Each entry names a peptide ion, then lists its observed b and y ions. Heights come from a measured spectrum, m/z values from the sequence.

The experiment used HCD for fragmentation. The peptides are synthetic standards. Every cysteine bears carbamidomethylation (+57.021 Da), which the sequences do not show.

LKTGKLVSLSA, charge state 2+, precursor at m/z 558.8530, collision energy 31
	177.087 : 82 [y2]
	242.186 : 67 [b2]
	290.171 : 7 [y3]
	343.234 : 10 [b3]
	377.203 : 6 [y4]
	414.271 : 7 [b8++]
	470.813 : 16 [b9++]
	476.271 : 4 [y5]
	502.311 : 35 [y10++]
	514.329 : 16 [b10++]
	528.350 : 4 [b5]
	641.434 : 6 [b6]
	740.503 : 22 [b7]
	774.472 : 13 [y8]
	827.535 : 25 [b8]
	875.520 : 100 [y9]
	940.619 : 34 [b9]
	1027.651 : 3 [b10]

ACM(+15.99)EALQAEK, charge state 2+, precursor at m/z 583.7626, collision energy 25
	147.113 : 12 [y1]
	232.075 : 62 [b2]
	276.155 : 10 [y2]
	347.193 : 23 [y3]
	379.110 : 11 [b3]
	468.229 : 21 [y8++]
	475.251 : 22 [y4]
	508.153 : 11 [b4]
	548.244 : 74 [y9++]
	579.190 : 15 [b5]
	588.335 : 23 [y5]
	659.372 : 28 [y6]
	692.274 : 12 [b6]
	788.415 : 42 [y7]
	820.333 : 8 [b7]
	891.370 : 6 [b8]
	935.450 : 100 [y8]
	1020.412 : 6 [b9]

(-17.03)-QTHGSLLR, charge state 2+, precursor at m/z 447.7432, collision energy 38
	175.119 : 34 [y1]
	213.087 : 1 [b2]
	288.203 : 8 [y2]
	304.145 : 6 [b6++]
	341.703 : 28 [y6++]
	350.146 : 16 [b3]
	401.287 : 7 [y3]
	407.167 : 8 [b4]
	488.319 : 18 [y4]
	494.199 : 11 [b5]
	545.341 : 100 [y5]
	607.283 : 3 [b6]
	682.399 : 6 [y6]

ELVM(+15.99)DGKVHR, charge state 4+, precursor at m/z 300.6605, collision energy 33
	156.593 : 11 [y2++]
	175.119 : 83 [y1]
	199.459 : 12 [y5+++]
	206.127 : 11 [y3++]
	243.134 : 3 [b2]
	270.174 : 8 [y4++]
	298.685 : 44 [y5++]
	312.178 : 84 [y2]
	319.836 : 1 [y8+++]
	356.198 : 23 [y6++]
	411.246 : 100 [y3]
	429.716 : 17 [y7++]
	479.250 : 2 [y8++]
	539.341 : 12 [y4]
	596.363 : 27 [y5]
	711.390 : 13 [y6]

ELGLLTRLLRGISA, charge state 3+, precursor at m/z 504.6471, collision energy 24
	177.087 : 6 [y2]
	243.134 : 5 [b2]
	443.285 : 4 [y8++]
	448.782 : 1 [b8++]
	493.809 : 36 [y9++]
	503.294 : 1 [y5]
	505.324 : 12 [b9++]
	550.351 : 100 [y10++]
	606.893 : 8 [y11++]
	616.378 : 2 [y6]
	635.404 : 95 [y12++]
	691.946 : 5 [y13++]
	711.943 : 1 [b13++]
	729.462 : 1 [y7]
	896.556 : 6 [b8]

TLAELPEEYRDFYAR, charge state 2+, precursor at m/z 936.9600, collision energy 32
	175.119 : 65 [y1]
	215.139 : 59 [b2]
	246.156 : 8 [y2]
	286.176 : 40 [b3]
	415.219 : 59 [b4]
	495.743 : 29 [y7++]
	528.303 : 7 [b5]
	556.288 : 100 [y4]
	560.265 : 23 [y8++]
	671.315 : 9 [y5]
	673.312 : 36 [y10++]
	729.854 : 85 [y11++]
	794.376 : 11 [y12++]
	829.894 : 15 [y13++]
	990.479 : 11 [y7]
	1119.522 : 5 [y8]
	1317.632 : 51 [b11]
	1345.617 : 25 [y10]
	1627.764 : 5 [b13]
	1698.801 : 16 [b14]

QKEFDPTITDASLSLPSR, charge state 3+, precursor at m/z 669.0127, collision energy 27
	175.119 : 3 [y1]
	262.151 : 2 [y2]
	336.706 : 1 [y6++]
	359.204 : 53 [y3]
	386.203 : 2 [b3]
	423.703 : 5 [b7++]
	472.288 : 29 [y4]
	480.245 : 8 [b8++]
	523.777 : 3 [y10++]
	530.769 : 5 [b9++]
	533.272 : 2 [b4]
	559.320 : 100 [y5]
	588.283 : 13 [b10++]
	623.801 : 11 [b11++]
	648.299 : 10 [b5]
	667.317 : 8 [b12++]
	672.404 : 37 [y6]
	679.370 : 3 [y13++]
	723.859 : 3 [b13++]
	759.436 : 54 [y7]
	767.375 : 3 [b14++]
	823.917 : 1 [b15++]
	830.473 : 22 [y8]
	846.399 : 13 [b7]
	945.500 : 26 [y9]
	959.483 : 9 [b8]
	1046.548 : 31 [y10]
	1060.531 : 2 [b9]
	1159.632 : 4 [y11]
	1175.558 : 2 [b10]
	1246.595 : 2 [b11]
	1333.627 : 2 [b12]

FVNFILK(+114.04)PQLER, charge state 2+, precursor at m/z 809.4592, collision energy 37
	175.119 : 21 [y1]
	247.144 : 21 [b2]
	361.187 : 31 [b3]
	508.255 : 8 [b4]
	642.357 : 98 [y5]
	884.495 : 41 [y6]
	997.579 : 100 [y7]
	1110.663 : 52 [y8]
	1257.731 : 20 [y9]
	1371.774 : 22 [y10]

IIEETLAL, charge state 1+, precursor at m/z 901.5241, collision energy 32
	203.139 : 19 [y2]
	227.175 : 100 [b2]
	356.218 : 73 [b3]
	417.271 : 7 [y4]
	485.261 : 47 [b4]
	586.308 : 93 [b5]
	699.392 : 20 [b6]
	770.429 : 9 [b7]

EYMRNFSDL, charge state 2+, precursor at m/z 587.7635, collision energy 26
	132.102 : 74 [y1]
	247.129 : 100 [y2]
	293.113 : 23 [b2]
	334.161 : 15 [y3]
	421.187 : 3 [b6++]
	441.711 : 3 [y7++]
	464.703 : 2 [b7++]
	481.229 : 5 [y4]
	522.216 : 8 [b8++]
	523.242 : 2 [y8++]
	580.255 : 12 [b4]
	595.272 : 2 [y5]
	694.298 : 14 [b5]
	751.373 : 34 [y6]
	841.366 : 37 [b6]
	882.414 : 85 [y7]
	928.398 : 68 [b7]
	1043.425 : 93 [b8]
	1045.477 : 6 [y8]